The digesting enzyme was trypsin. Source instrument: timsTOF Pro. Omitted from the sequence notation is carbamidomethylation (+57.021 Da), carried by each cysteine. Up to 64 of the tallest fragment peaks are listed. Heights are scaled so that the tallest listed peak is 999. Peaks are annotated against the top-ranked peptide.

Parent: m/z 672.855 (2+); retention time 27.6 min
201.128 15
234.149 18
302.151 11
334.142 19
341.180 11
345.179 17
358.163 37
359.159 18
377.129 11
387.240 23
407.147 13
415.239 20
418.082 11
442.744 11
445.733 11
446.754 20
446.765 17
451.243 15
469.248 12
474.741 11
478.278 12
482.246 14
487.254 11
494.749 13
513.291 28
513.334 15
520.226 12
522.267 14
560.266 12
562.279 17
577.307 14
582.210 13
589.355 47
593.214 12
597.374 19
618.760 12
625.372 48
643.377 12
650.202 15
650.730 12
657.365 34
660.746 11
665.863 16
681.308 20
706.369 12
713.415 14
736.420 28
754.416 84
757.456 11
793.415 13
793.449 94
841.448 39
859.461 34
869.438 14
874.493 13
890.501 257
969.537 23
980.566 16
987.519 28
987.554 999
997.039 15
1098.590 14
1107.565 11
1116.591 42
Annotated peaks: y2 234.149, PGF internal 302.151, y3-H2O 345.179, b3 358.163, y5 589.355, PPGFLI internal 625.372, PGFLIE internal 657.365, y6 736.420, y7 793.449, a8 841.448, b8 869.438, y8 890.501, y9-H2O 969.537, y9 987.554, y10-H2O 1098.590, y10 1116.591
Peptide: DLEPPGFLIESK
Probability: 0.99
Molecular formula: C62H97N13O20
Share of listed intensity explained: 68%
Bonds covered: 8 of 11
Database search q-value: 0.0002
Source protein: Vacuolar protein sorting-associated protein 26, putative (PBANKA_1463200, A0A509AT20)
Observed mass: 1343.695 Da